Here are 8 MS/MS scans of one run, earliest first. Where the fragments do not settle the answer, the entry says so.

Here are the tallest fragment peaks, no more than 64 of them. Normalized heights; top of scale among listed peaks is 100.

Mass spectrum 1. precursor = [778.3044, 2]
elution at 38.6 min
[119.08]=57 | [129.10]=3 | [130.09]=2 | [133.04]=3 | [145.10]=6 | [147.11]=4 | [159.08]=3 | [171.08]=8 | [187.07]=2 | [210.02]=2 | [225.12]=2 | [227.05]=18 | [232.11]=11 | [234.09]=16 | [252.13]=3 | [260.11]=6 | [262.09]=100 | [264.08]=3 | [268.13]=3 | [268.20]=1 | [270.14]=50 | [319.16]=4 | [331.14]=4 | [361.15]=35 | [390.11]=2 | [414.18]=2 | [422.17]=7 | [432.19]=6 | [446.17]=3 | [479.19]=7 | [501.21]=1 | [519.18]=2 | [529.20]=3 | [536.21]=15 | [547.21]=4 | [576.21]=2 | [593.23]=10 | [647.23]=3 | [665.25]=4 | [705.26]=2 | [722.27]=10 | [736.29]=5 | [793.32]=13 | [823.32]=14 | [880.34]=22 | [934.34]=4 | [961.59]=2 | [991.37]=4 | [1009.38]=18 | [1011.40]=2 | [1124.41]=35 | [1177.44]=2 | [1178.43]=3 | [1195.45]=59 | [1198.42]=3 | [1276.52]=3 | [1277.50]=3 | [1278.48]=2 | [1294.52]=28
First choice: TC(+57.02)VADE(+57.02)SAENC(+57.02)DK
Chance of being right: 30%
Not ruled out: TC(+57.02)VADESAENC(+57.02)D(+57.02)K (confidence 30%); TC(+57.02)VADESAE(+57.02)NC(+57.02)DK (confidence 10%)
Neutral mass: 1554.594 Da
Annotation (top candidate):
ion	m/z
y1-H2O	129.10
y1-NH3	130.09
immonium C(cam)	133.04
y1	147.11
SA internal	159.08
AD internal	187.07
C(+57.02)V-CO internal	232.11
a2	234.09
C(+57.02)V internal	260.11
b2	262.09
C(+57.02)VA internal	331.14
b3	361.15
b4-H2O	414.18
y3	422.17
b4	432.19
C(+57.02)VAD internal	446.17
y4-NH3	519.18
b5-H2O	529.20
y4	536.21
b5	547.21
y5	665.25
y6	736.29
y7	823.32
y8-H2O	991.37
y8	1009.38
y9	1124.41
y10-H2O	1177.44
y10-NH3	1178.43
y10	1195.45
y11-H2O	1276.52
y11-NH3	1277.50
y11	1294.52

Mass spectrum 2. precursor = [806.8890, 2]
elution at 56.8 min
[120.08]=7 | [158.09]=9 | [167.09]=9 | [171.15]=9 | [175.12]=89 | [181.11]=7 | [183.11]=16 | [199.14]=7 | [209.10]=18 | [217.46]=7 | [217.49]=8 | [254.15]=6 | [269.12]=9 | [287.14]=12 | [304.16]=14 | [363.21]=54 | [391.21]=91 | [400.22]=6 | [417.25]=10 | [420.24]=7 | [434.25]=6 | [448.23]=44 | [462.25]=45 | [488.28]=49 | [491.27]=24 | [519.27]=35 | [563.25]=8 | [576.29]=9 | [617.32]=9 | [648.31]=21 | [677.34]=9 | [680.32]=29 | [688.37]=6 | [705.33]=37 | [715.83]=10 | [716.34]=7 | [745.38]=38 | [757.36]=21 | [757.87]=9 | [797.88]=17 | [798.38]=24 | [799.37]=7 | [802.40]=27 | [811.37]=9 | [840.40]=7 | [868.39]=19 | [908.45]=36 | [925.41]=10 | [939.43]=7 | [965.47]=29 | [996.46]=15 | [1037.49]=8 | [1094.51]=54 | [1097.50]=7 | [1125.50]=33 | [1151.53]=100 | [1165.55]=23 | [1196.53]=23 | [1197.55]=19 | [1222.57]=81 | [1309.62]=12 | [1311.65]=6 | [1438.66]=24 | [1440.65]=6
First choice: none found
Neutral mass: 1611.763 Da

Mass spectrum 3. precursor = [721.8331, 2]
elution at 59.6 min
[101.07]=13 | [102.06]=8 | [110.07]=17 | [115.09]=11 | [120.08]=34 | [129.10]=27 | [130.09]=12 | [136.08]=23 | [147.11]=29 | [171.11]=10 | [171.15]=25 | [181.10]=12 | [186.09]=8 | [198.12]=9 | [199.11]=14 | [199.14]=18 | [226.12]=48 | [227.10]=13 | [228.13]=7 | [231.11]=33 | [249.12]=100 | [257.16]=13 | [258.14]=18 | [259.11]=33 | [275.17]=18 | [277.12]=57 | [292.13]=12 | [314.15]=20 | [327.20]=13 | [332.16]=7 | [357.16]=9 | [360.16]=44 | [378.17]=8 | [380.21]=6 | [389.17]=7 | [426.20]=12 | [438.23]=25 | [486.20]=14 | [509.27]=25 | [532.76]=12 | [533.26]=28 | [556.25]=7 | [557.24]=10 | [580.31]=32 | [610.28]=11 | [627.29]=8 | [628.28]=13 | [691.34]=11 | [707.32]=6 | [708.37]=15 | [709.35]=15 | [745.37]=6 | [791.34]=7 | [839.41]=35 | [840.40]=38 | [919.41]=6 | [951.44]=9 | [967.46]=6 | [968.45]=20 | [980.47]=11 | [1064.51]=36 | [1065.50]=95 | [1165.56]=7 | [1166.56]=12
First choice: EFTPQMQ(+0.98)AAYQK
Chance of being right: 55%
Not ruled out: EFTPQ(+0.98)MQAAYQK (confidence 45%)
Neutral mass: 1441.652 Da
Annotation (top candidate):
ion	m/z
immonium Q	101.07
a1	102.06
immonium F	120.08
y1-H2O	129.10
y1-NH3	130.09
immonium Y	136.08
y1	147.11
TP-CO internal	171.11
TP-H2O internal	181.10
PQ-CO internal	198.12
TP internal	199.11
PQ internal	226.12
a2	249.12
y2-H2O	257.16
y2-NH3	258.14
b2-H2O	259.11
y2	275.17
b2	277.12
YQ internal	292.13
PQM internal	357.16
b3-H2O	360.16
b3	378.17
y3	438.23
PQMQ(+0.98) internal	486.20
y4	509.27
y9²⁺	533.26
y5	580.31
PQMQ(+0.98)AA internal	628.28
y6	709.35
y7	840.40
y8-NH3	951.44
y8	968.45
y9	1065.50
y10	1166.56

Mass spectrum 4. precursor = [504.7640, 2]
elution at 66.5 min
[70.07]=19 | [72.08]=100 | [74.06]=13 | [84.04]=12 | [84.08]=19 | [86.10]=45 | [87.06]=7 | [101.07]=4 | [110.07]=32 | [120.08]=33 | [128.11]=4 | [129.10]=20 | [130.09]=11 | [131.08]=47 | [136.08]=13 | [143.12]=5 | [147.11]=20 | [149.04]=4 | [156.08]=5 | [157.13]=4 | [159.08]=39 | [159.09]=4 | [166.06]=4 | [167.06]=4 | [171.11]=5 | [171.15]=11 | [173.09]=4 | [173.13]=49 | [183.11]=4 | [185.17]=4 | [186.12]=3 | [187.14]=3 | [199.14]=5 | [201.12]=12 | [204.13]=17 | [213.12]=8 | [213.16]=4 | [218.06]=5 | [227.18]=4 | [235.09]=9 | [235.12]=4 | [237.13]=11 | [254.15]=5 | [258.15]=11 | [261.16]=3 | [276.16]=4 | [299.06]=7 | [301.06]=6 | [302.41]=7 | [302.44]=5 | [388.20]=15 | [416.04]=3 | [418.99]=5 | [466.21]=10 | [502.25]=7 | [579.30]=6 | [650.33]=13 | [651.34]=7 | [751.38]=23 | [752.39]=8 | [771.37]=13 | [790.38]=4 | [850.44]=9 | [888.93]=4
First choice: KETATTTEK
Chance of being right: 80%
Neutral mass: 1007.513 Da
Annotation:
ion	m/z
immonium T	74.06
immonium E-H2O	84.04
immonium K-NH3	84.08
y1-H2O	129.10
y1-NH3	130.09
y1	147.11
b2	258.15
y2	276.16
y5	579.30
y6	650.33
y7	751.38

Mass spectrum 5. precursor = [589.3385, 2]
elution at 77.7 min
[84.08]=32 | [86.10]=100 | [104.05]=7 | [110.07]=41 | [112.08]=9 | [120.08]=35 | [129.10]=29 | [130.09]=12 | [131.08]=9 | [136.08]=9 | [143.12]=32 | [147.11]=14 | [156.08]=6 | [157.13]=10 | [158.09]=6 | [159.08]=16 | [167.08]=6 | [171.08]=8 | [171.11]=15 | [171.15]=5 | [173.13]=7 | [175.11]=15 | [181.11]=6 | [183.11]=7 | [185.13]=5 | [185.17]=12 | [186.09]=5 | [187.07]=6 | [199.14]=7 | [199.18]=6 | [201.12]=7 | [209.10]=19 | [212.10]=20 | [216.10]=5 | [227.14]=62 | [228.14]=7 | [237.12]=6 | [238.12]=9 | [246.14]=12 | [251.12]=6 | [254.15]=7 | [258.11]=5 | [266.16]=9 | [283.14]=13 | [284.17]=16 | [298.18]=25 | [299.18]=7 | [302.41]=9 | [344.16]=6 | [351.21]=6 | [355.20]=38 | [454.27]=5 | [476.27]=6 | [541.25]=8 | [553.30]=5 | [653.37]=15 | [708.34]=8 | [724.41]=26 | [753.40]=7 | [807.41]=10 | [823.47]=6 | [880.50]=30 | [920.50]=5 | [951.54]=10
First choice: (+27.99)-VVAGVANALAHK
Chance of being right: 85%
Monoisotopic mass: 1176.6615 Da; Precursor error: +0.8 ppm; Cleavages seen: 8 of 11; Neutral mass: 1176.662 Da; Residues whose order the peaks leave open: V1-V2, N7-L9
Annotation:
ion	m/z
immonium K-NH3	84.08
immonium L/I	86.10
immonium H	110.07
y1-H2O	129.10
y1-NH3	130.09
VA-CO internal	143.12
y1	147.11
AL-CO internal	157.13
AN-CO internal	158.09
VA internal	171.11
AH-CO internal	181.11
AL internal	185.13
AN internal	186.09
a2	199.14
AH internal	209.10
b2	227.14
y2-H2O	266.16
y2	284.17
b3	298.18
b4	355.20
b5	454.27
y10²⁺	476.27
y6	653.37
y7	724.41
b9	823.47
y9	880.50
y10	951.54

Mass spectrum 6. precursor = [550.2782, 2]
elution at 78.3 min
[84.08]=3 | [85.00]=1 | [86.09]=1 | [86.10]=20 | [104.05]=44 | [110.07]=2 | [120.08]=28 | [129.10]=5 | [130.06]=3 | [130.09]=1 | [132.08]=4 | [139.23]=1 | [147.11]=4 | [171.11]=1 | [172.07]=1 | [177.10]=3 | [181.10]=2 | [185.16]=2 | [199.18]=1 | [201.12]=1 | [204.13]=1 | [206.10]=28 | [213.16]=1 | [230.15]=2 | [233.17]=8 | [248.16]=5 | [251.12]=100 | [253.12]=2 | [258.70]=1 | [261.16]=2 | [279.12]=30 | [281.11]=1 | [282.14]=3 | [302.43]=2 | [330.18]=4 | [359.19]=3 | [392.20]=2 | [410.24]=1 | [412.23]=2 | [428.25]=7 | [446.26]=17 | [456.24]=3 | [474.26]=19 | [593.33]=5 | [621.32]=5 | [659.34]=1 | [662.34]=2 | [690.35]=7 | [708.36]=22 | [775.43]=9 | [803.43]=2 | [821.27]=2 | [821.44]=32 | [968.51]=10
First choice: MFLSFPT(+27.99)TK
Chance of being right: 45%
Not ruled out: MFLS(+27.99)FPTTK (confidence 45%)
Neutral mass: 1098.542 Da
Annotation (top candidate):
ion	m/z
immonium K-NH3	84.08
immonium L/I	86.10
immonium M	104.05
immonium F	120.08
y1-H2O	129.10
y1-NH3	130.09
y1	147.11
LS internal	201.12
y2-H2O	230.15
FL-CO internal	233.17
y2	248.16
a2	251.12
FL internal	261.16
b2	279.12
y3-H2O	359.19
b3	392.20
y4-H2O	456.24
y4	474.26
y5	621.32
y6-H2O	690.35
y6	708.36
y7-H2O	803.43
y7	821.44
y8	968.51

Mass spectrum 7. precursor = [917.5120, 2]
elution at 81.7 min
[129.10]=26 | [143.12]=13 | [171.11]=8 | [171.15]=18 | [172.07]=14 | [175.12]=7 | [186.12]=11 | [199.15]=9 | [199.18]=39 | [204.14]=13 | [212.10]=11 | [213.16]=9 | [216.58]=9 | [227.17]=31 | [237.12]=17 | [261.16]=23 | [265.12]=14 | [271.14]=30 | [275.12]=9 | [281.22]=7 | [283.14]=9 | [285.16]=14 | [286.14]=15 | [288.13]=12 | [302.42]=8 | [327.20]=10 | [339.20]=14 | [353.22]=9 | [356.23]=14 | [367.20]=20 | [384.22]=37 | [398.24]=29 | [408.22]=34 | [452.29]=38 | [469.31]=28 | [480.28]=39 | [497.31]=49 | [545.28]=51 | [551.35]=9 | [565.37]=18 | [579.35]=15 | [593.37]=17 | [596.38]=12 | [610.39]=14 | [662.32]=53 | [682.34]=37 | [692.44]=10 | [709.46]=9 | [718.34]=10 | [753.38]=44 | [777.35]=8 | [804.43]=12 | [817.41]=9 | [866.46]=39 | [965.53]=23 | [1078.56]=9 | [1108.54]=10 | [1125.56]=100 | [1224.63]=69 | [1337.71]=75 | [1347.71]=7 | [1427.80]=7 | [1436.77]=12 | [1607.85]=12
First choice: not identified
Neutral mass: 1833.009 Da

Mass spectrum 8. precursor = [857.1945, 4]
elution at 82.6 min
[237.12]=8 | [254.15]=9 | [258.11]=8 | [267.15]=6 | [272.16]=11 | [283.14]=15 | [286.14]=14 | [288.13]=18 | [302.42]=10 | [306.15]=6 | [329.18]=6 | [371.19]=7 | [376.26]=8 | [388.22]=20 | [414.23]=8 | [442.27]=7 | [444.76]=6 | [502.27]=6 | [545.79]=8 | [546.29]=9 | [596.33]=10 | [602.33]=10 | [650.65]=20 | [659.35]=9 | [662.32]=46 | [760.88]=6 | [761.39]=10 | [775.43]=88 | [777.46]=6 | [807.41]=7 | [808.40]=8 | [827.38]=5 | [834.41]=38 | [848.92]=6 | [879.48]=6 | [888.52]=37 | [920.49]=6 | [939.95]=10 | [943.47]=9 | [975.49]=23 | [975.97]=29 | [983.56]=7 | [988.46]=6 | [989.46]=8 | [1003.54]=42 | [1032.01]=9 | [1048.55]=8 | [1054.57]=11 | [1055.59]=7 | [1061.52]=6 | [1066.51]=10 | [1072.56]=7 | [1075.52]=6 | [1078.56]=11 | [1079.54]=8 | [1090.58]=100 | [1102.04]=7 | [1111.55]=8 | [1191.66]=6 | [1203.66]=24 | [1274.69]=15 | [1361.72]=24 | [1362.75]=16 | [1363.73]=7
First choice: KVADALTNAVAHVDDM(+15.99)PNALSALSDLH(+15.99)AHKLR
Chance of being right: 20%
Not ruled out: KVADALTNAVAHVDDM(+15.99)PNALSALSDLHAH(+15.99)KLR (confidence 20%)
Neutral mass: 3424.749 Da
Annotation (top candidate):
ion	m/z
ALS-H2O internal	254.15
ADA internal	258.11
ALS internal	272.16
PNA internal	283.14
VAD internal	286.14
LTN internal	329.18
ADAL internal	371.19
b4	414.23
b12²⁺	596.33
b19³⁺	650.65
b15²⁺	760.88
y6	777.46
b16²⁺	834.41
b18²⁺	939.95
y26³⁺	943.47
b19²⁺	975.49
b10	983.56
b20²⁺	1032.01
b11	1054.57
b21-H2O²⁺	1066.51
b21²⁺	1075.52
b22-H2O²⁺	1102.04
b12	1191.66
y12	1363.73

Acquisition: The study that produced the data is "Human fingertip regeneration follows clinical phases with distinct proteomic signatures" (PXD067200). The sample under study is from Homo sapiens. Experimental condition: material: wound fluid; clinical group: fingertip amputation wound; treatment: silicone finger cap. The peptides come from proteins digested with trypsin. Mass spectrometer used: Q Exactive HF.